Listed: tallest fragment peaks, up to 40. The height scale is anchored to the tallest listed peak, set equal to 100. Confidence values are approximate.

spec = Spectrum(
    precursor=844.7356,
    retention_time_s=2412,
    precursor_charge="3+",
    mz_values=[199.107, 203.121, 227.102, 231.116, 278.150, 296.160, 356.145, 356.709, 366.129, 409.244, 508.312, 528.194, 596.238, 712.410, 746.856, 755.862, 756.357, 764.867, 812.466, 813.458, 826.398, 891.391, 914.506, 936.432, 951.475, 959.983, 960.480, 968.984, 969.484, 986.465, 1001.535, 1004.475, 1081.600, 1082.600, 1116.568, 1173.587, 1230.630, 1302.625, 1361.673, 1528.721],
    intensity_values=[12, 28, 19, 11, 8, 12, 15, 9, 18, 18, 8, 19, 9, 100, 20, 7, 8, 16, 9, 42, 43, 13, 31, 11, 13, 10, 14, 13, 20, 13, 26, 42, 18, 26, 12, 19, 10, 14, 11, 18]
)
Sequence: VMSYDPPTLPEEGDSTTPNNLVR
Probability: 99%
Close rivals: nothing close
Mass error: -0.0 ppm
Share of listed intensity explained: 78%
Cleavages seen: 11 of 22
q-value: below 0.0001
Species: Chaetomium thermophilum
Neutral mass: 2531.185 Da
What each peak is:
m/z 712.410: y6
m/z 356.709: y6^2
m/z 813.458: y7
m/z 914.506: y8
m/z 1001.535: y9
m/z 1116.568: y10
m/z 1173.587: y11
m/z 1302.625: y12
m/z 1528.721: y14
m/z 764.867: y14^2
m/z 968.984: y18^2
m/z 231.116: b2
m/z 596.238: b5
m/z 891.391: b8
m/z 1004.475: b9
m/z 755.862: y14-H2O^2
m/z 756.357: y14-NH3^2
m/z 959.983: y18-H2O^2
m/z 986.465: b9-H2O
m/z 203.121: a2
m/z 199.107: PT internal
m/z 227.102: PE internal
m/z 278.150: PPT-H2O internal
m/z 296.160: PPT internal
m/z 356.145: PEE internal
m/z 366.129: SYD internal
m/z 409.244: PPTL internal
m/z 528.194: PEEGD internal
m/z 960.480: y18-H2O^2 iso1
m/z 969.484: y18^2 iso1

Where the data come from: Sample species: Thermochaetoides thermophila. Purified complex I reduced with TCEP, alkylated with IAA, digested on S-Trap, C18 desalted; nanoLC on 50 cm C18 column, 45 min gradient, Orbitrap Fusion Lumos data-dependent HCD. Sample details: material: purified mitochondrial complex I. The peptides come from proteins digested with trypsin. Which instrument and fragmentation? Orbitrap Fusion Lumos and HCD.